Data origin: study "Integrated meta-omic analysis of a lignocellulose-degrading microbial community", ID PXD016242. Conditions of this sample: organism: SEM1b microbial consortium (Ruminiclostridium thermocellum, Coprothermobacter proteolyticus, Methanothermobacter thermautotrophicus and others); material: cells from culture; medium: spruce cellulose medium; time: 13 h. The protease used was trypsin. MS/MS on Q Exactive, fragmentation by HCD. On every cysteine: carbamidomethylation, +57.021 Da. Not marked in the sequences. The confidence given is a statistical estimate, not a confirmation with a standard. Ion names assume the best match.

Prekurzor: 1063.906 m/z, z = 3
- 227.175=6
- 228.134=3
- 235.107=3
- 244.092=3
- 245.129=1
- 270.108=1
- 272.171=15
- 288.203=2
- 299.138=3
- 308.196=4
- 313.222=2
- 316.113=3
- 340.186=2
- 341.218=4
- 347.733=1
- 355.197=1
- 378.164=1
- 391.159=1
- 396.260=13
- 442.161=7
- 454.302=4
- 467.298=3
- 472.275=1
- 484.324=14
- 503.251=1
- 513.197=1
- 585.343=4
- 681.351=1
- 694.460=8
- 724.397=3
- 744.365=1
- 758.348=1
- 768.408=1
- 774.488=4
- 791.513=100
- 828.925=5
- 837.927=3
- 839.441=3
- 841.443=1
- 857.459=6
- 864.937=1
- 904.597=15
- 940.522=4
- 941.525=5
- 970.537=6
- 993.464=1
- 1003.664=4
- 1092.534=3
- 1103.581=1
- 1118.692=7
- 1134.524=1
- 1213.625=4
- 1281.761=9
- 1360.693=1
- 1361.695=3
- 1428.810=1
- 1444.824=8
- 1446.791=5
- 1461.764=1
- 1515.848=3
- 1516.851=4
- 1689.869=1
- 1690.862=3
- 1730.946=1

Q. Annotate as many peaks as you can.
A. {"y2": 288.203, "y4": 484.324, "y6": 694.460, "y6²⁺": 347.733, "y7": 791.513, "y7²⁺": 396.260, "y8": 904.597, "y9": 1003.664, "y10": 1118.692, "y11": 1281.761, "y12": 1444.824, "y13": 1515.848, "y15": 1730.946, "b2": 227.175, "b5": 454.302, "b6": 585.343, "b10": 857.459, "b11": 970.537, "b14": 1213.625, "b15": 1360.693, "y4-NH3": 467.298, "y7-NH3": 774.488, "b9-H2O": 768.408, "b10-H2O": 839.441, "internal-VGA": 228.134, "internal-AY": 235.107, "internal-GAD": 244.092, "internal-LPP": 308.196, "internal-IVGA": 341.218, "internal-YDV": 378.164, "internal-GADF": 391.159, "internal-YYD": 442.161, "internal-AYYD": 513.197, "y13 M+1": 1516.851}

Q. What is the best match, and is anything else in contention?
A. LIVGAMGGSAIGADFVNTAYYDVLPPIPVIR (99%)